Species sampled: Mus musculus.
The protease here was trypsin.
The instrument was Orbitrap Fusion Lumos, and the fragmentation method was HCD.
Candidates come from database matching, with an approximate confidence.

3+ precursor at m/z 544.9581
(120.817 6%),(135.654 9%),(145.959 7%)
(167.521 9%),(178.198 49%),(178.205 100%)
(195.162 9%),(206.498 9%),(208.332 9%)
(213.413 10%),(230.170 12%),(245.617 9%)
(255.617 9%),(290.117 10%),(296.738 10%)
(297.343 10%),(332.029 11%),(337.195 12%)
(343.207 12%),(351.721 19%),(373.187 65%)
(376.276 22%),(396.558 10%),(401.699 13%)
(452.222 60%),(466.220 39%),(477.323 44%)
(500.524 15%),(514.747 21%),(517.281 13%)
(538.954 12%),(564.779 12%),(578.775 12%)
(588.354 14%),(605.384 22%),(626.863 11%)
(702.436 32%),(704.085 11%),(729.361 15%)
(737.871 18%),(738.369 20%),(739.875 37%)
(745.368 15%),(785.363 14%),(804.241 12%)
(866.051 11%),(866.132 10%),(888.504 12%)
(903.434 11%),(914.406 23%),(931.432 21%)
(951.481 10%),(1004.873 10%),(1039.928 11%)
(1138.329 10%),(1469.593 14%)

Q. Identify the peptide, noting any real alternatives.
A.
* [TMT6plex]-DREDGEPQTK[TMT6plex] [confident]

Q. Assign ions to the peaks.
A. 373.19: b_4(2+), 477.32: y_2, 466.22: b_6(2+), 702.44: y_4, 914.41: b_6-17, 605.38: y_3, 376.28: y_1, 514.75: b_7(2+), 931.43: b_6, 351.72: y_4(2+), 745.37: b_4, 588.35: y_3-17, 785.36: b_5-17, 401.70: b_5(2+), 888.50: y_6, 230.17: cleaved tag, 343.21: y_4-17(2+), 578.78: b_8(2+), 538.95: prec-18(3+), 903.43: a_6